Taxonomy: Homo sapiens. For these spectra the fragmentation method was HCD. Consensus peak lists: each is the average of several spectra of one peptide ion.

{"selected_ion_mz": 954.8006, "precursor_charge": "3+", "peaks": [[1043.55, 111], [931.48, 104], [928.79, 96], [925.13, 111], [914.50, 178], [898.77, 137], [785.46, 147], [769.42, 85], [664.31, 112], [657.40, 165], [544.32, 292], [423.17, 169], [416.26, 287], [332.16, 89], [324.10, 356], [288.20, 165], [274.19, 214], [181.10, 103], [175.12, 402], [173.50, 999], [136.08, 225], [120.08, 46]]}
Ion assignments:
* 175.12 = y(1)
* 288.20 = y(2)
* 416.26 = y(3)
* 544.32 = y(4)
* 657.40 = y(5)
* 785.46 = y(6)
* 914.50 = y(7)
* 1043.55 = y(8)
* 324.10 = b(2)
* 136.08 = imm(Y)
Assignment: YC[Carbamidomethyl]NQLQQIQDQIGVMEEQLQQIR - very likely, 90%
Mods: carbamidomethylation on C2
Monoisotopic mass: 2861.3800 Da
Order not shown by the fragments: Y1-C2, N3-M15